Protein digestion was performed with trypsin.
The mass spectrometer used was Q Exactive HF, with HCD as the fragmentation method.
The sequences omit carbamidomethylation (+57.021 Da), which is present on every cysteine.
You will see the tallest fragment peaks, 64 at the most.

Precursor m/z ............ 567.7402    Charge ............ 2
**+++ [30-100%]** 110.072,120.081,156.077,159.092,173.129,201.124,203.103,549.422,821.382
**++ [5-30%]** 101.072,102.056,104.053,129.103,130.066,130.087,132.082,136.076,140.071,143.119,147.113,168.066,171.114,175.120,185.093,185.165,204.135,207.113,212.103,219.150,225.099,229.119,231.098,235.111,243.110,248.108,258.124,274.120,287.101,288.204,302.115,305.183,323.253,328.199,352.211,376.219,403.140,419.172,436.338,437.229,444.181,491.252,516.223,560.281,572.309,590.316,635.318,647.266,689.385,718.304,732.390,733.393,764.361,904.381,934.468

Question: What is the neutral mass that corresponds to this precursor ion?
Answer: Applying (m/z − 1.00728) × 2 yields 1133.466 Da.

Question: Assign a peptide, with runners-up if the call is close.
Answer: {"TEWAMLCSH": 0.99}

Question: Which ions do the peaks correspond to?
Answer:
ion	m/z
immonium W	159.092
a_2	203.103
immonium H	110.072
y_1	156.077
b_2	231.098
y_2	243.110
y_3	403.140
y_6	718.304
y_4	516.223
y_5	647.266
immonium E	102.056
y_2-H2O	225.099
y_7	904.381
immonium M	104.053

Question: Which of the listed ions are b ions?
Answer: b2.

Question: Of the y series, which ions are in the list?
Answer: y1, y2, y3, y4, y5, y6 and y7.

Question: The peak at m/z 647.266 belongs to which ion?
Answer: m/z 647.266 is due to y_5, that is, the last 5 residues (MLCSH), charge 1+.